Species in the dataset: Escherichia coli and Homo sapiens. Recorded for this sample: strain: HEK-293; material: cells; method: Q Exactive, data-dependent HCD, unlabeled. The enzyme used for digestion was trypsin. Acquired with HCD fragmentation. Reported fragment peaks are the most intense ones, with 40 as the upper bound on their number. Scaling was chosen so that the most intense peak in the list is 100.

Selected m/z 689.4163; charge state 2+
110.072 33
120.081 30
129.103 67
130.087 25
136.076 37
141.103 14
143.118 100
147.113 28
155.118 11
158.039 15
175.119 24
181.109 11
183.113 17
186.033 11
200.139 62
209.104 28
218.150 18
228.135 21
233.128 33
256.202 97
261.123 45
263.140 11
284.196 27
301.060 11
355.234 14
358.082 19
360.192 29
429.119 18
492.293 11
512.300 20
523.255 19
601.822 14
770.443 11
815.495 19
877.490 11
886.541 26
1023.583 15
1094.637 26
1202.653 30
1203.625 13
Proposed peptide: (+57.02)-LIAHAGSLLNLAK (fair, 70%)
Observed mass: 1376.818 Da
Fragment ions: y1 = 147.113, y2 = 218.150, y8 = 815.495, y9 = 886.541, y10 = 1023.583, y10^2 = 512.300, y11 = 1094.637, b2 = 284.196, b3 = 355.234, b4 = 492.293, y1-H2O = 129.103, y1-NH3 = 130.087, y2-H2O = 200.139, a1 = 143.118, a2 = 256.202, internal AH-CO = 181.109, internal AH = 209.104, internal LN = 228.135, immonium H = 110.072